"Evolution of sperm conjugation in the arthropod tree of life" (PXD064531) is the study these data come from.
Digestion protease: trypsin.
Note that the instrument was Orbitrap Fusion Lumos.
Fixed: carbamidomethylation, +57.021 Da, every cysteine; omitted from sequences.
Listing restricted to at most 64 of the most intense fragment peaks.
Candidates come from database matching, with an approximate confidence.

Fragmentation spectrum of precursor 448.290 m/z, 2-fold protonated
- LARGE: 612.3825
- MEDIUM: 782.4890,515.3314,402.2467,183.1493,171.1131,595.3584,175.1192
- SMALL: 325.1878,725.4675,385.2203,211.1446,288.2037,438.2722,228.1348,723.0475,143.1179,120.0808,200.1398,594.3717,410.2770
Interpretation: LGLPINLR (very high, 99%)
Theoretical neutral mass: 894.5651 Da; Intensity explained: 97%; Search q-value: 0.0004
Annotated peaks: a2 (143.1179), b2 (171.1131), y1 (175.1192), int(LP-CO) (183.1493), int(IN-CO) (200.1398), int(LP) (211.1446), int(IN) (228.1348), y2 (288.2037), int(PIN) (325.1878), y3-NH3 (385.2203), y3 (402.2467), int(LPIN) (438.2722), y4 (515.3314), y5-NH3 (595.3584), y5 (612.3825), y6 (725.4675), y7 (782.4890)